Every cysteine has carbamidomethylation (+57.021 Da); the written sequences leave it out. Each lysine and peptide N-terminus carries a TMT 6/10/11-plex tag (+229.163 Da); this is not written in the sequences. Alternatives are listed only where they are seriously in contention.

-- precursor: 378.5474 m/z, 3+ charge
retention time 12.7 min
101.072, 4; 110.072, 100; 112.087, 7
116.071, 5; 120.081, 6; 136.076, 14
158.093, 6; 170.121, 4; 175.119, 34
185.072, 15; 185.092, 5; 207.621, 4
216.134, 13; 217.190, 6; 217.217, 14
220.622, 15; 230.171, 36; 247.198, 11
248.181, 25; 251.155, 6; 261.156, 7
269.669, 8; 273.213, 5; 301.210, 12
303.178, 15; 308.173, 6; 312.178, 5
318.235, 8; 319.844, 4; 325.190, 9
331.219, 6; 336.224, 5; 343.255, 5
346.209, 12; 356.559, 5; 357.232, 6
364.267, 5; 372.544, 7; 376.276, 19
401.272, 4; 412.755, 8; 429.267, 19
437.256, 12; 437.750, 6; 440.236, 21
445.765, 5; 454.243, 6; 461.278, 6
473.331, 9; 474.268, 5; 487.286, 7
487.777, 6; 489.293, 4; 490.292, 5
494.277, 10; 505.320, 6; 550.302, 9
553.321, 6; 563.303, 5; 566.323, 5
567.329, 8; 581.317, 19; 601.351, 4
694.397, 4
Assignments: y1 +R = 175.119; y2 +Q = 303.178; y3 +H = 440.236; y3^2 = 220.622; y4 +L = 553.321; b1 +T = 331.219; b2 +Y = 494.277; b3 +S = 581.317; b4 +L = 694.397; y1-NH3 = 158.093; b3-H2O = 563.303; p-H2O^3 = 372.544; imm Q = 101.072; imm H = 110.072; imm R-NH3 = 112.087; imm Y = 136.076; intact tag = 230.171
Matches: {"TYSLHQR": "firm"}
Modifications: only the fixed ones
Monoisotopic mass: 1132.6192 Da
Precursor error: +1.0 ppm
Explained intensity: 46%
Backbone bonds with an ion: 6 of 6
From protein: NHS like 3 (Nhsl3, A0A8I6B5N9)
Residues: 501-507
Species: Rattus norvegicus
Neutral mass: 1132.620 Da

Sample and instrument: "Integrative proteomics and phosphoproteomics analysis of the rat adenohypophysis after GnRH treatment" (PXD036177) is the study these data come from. The sample material stems from Rattus norvegicus. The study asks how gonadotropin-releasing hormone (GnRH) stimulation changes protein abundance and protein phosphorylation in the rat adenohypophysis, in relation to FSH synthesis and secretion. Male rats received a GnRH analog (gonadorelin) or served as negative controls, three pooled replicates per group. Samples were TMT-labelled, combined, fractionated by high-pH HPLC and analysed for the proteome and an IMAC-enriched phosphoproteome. The sample: material: adenohypophysis; multiplexed conditions: negative control and GnRH (gonadorelin) treated. Digested with trypsin. Acquisition details: instrument Q Exactive HF, fragmentation HCD.